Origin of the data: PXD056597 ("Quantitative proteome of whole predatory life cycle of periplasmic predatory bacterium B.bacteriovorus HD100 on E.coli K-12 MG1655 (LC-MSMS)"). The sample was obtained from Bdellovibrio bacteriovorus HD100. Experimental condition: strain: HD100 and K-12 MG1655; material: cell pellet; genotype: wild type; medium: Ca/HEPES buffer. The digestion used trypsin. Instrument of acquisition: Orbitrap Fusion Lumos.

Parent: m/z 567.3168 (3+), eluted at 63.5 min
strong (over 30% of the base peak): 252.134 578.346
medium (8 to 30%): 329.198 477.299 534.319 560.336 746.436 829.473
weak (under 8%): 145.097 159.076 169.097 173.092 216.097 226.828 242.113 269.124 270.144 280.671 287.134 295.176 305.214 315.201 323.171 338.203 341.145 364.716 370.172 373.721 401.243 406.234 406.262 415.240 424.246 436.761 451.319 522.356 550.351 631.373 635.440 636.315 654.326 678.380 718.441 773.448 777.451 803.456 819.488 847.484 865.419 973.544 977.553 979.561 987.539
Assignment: [TMTpro]-MMSPNEALAK[TMTpro] (fairly high, 90%)
Modifications: a TMTpro tag on the N-terminus and a TMTpro tag on K10 | Error: -0.5 ppm | Matched intensity: 6% | Bonds covered: 5 of 9 | Precursor neutral mass: 1698.929 Da
Ions assigned: 654.326 b3 | 522.356 y2 | 451.319 y1 | 636.315 b3-H2O | 635.440 y3 | 305.214 cleaved tag | 865.419 b5